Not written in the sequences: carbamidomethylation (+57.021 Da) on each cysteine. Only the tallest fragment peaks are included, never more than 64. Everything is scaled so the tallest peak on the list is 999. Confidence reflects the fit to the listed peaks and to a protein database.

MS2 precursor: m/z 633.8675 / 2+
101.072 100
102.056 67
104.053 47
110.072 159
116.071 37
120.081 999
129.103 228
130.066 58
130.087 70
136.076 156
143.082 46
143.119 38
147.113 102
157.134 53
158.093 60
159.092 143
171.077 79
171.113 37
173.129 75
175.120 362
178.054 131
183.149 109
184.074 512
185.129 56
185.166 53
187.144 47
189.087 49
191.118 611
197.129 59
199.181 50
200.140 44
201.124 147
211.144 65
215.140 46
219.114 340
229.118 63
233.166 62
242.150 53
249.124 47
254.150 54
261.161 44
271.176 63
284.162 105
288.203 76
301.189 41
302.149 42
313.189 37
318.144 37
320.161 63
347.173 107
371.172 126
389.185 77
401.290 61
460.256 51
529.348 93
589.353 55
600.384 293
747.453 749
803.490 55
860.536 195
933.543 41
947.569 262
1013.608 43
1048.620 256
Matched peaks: 175.120 y(1) +R, 288.203 y(2) +L, 401.290 y(3) +I, 529.348 y(4) +Q, 600.384 y(5) +A, 747.453 y(6) +F, 860.536 y(7) +I, 947.569 y(8) +S, 1048.620 y(9) +T, 219.114 b(2) +AF, 320.161 b(3) +T, 158.093 y(1)-NH3, 271.176 y(2)-NH3, 302.149 b(3)-H2O, 389.185 b(4)-H2O, 191.118 a(2), 171.077 internal TS-H2O, 173.129 internal SI-CO, 189.087 internal TS, 201.124 internal SI, 233.166 internal IF-CO, 242.150 internal QI, 249.124 internal FT, 261.161 internal IF, 313.189 internal AQI, 347.173 internal FAQ, 460.256 internal IFAQ, 101.072 immonium Q, 120.081 immonium F
Hits: {"AFTSIFAQILR": "very high, 99%"}
Modifications: none
Chemical formula: C60H95N15O15
Theoretical neutral mass: 1265.7132 Da
Matched intensity: 64%
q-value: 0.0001
Protein: DNA repair protein rad5 (mus-41, Q7S1P9)
Position in protein: 881-891
Taxon: Neurospora crassa
Precursor neutral mass: 1265.720 Da
Order taken from the database: A1-F2

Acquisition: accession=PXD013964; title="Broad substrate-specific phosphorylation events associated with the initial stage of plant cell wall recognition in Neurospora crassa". The specimen is from Neurospora crassa. Sample conditions: strain: FGSC 2489; genotype: wild type; medium: Vogel's salts, pre-grown on 2% sucrose; treatment: D-xylose; dose: 2 mM; time: 2 minute. Enzymatic digestion was performed using trypsin. The mass spectrometer was Q Exactive.